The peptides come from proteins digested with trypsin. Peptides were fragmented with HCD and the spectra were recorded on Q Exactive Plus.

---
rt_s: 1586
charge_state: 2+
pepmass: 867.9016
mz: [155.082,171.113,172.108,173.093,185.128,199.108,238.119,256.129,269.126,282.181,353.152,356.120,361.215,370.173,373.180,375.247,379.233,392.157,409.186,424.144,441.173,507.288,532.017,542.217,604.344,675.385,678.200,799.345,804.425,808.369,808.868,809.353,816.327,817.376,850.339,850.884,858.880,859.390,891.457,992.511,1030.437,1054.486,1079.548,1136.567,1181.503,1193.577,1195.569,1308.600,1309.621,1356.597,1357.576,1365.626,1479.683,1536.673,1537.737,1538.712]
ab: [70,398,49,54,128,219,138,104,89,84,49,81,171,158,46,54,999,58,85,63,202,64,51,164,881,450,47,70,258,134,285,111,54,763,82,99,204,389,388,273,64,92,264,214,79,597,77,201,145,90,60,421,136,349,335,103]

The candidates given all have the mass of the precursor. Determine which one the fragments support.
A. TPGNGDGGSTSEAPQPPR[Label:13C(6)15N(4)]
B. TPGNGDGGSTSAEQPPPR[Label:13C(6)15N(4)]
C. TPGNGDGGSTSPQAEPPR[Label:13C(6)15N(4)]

Choice A, TPGNGDGGSTSEAPQPPR[Label:13C(6)15N(4)]. Counting the matched b and y ions gives 21 for A, 19 for B and 18 for C.

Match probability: 0.99
Peak annotations:
ion	m/z
y1	185.128
y2	282.181
y3	379.233
y4	507.288
y5	604.344
y6	675.385
y7	804.425
y8	891.457
y9	992.511
y10	1079.548
y11	1136.567
y12	1193.577
y13	1308.600
y14	1365.626
y15	1479.683
y16	1536.673
y17++	817.376
b2	199.108
b3	256.129
b4	370.173
b6	542.217
y17-H2O++	808.369
y17-NH3++	808.868
b3-H2O	238.119
b4-NH3	353.152
b5-H2O	409.186
a2	171.113
precursor-NH3++	859.390
int PG	155.082
int PGN	269.126
int PGNGD	441.173